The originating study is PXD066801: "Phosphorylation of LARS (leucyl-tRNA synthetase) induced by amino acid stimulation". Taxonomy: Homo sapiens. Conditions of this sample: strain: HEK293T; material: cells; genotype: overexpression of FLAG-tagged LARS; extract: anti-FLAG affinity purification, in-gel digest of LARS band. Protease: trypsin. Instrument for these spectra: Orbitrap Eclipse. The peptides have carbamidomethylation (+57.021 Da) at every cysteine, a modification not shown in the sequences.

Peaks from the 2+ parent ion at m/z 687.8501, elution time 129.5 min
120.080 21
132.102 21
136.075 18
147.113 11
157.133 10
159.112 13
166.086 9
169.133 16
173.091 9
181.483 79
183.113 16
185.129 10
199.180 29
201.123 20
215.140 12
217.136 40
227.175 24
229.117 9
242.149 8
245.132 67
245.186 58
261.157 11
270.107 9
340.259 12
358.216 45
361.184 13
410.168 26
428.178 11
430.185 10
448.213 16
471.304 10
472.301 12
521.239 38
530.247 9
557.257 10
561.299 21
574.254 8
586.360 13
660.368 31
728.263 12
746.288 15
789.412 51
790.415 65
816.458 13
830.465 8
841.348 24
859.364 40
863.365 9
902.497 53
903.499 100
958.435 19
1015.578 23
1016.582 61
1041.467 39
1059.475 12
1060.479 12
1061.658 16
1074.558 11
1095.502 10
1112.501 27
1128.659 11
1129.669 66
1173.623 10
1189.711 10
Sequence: DGPSAGCTIVTALL - 99%
Modified residues: only the fixed ones
Monoisotopic mass: 1373.6861 Da
Error: -0.3 ppm
Intensity explained: 23%
Bond coverage: 8 of 13
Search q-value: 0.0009
Taxon: Homo sapiens
Cleavage: one end was not made by the enzyme
Interpreted peaks: y1 at 132.102 | y2-18 at 227.175 | y2 at 245.186 | b3 at 270.107 | b5-18 at 410.168 | b5 at 428.178 | b8-18 at 728.263 | b8 at 746.288 | b9-18 at 841.348 | b9 at 859.364 | b10 at 958.435 | b11-18 at 1041.467 | b11 at 1059.475 | b11 isotope at 1060.479 | b12-18 at 1112.501